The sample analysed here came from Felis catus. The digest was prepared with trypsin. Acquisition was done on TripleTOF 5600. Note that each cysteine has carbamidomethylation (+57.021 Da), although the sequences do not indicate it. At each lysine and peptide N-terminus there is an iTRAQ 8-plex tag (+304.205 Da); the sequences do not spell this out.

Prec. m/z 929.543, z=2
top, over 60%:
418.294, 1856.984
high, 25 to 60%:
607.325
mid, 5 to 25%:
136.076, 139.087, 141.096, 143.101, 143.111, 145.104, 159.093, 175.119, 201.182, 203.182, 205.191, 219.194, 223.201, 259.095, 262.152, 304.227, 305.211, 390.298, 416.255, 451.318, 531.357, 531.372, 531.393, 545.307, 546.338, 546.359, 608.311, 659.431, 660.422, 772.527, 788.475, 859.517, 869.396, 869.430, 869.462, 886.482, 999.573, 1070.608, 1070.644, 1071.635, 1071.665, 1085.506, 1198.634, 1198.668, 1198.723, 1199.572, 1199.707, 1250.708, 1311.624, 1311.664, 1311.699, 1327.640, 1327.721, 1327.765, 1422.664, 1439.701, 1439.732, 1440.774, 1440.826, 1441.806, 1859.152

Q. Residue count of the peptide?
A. Residue count: 13.

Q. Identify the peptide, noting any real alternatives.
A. LLEQALVIEEQLR
ID confidence: secure

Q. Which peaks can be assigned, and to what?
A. 175.12 = y1 | 305.21 = whole tag | 390.30 = a1 | 416.26 = y3 | 418.29 = b1 | 531.37 = b2 | 545.31 = y4 | 660.42 = b3 | 788.48 = b4 | 859.52 = b5 | 869.46 = y7-17 | 886.48 = y7 | 999.57 = y8 | 1070.61 = y9 | 1071.67 = b7 | 1198.67 = y10 | 1327.72 = y11 | 1440.83 = y12

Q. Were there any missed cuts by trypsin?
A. No, none.

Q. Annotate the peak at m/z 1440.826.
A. The ion observed at m/z 1440.826 is y12. It represents the last 12 residues (LEQALVIEEQLR), charge 1+.

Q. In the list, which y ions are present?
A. y1, y3, y4, y7, y8, y9, y10, y11 and y12.